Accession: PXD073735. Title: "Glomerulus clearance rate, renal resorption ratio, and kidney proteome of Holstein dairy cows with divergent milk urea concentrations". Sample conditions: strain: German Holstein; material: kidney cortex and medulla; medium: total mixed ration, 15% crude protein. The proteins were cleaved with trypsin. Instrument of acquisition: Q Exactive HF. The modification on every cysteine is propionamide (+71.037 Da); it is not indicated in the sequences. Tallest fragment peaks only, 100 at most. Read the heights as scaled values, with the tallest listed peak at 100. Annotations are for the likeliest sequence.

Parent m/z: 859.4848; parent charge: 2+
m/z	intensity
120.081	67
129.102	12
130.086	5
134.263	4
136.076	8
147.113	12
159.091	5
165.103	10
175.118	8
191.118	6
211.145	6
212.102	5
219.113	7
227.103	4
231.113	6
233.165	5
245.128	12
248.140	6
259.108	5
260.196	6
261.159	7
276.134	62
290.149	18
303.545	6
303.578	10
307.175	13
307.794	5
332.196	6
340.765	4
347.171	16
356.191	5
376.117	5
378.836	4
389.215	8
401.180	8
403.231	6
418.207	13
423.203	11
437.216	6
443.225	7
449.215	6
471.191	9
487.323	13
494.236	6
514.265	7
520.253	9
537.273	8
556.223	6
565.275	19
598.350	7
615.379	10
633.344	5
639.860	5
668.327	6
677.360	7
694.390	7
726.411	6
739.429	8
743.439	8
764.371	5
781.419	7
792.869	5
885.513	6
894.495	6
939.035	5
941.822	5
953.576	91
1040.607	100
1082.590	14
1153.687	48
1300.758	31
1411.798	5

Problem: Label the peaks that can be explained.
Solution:
147.113: y1 +K
260.196: y2 +L
487.323: y4 +NL
615.379: y5 +Q
743.439: y6 +Q
953.576: y8 +PL
1040.607: y9 +S
1153.687: y10 +L
1300.758: y11 +F
290.149: b3 +AAF
418.207: b4 +Q
565.275: b5 +F
129.102: y1-H2O
130.086: y1-NH3
598.350: y5-NH3
726.411: y6-NH3
1411.798: y12-NH3
401.180: b4-NH3
191.118: internal-AF-CO
211.145: internal-PL
219.113: internal-AF
233.165: internal-FL-CO
248.140: internal-FQ-CO
261.159: internal-FL
276.134: internal-FQ
347.171: internal-AFQ
356.191: internal-QNL
389.215: internal-QFL
423.203: internal-FQF
494.236: internal-AFQF
694.390: internal-PLQQNL
120.081: imm(F)

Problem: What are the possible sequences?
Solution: AAFQFLSPLQQNLLK
Reliability: near certain

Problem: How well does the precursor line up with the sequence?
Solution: Referenced to the computed m/z of 859.4854, the error is -0.7 ppm.

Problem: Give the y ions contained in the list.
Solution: y1, y2, y4, y5, y6, y8, y9, y10 and y11.

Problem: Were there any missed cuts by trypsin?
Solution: None.

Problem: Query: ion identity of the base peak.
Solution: At m/z 1040.607: y9, corresponding to the last 9 residues (SPLQQNLLK), charge 1+.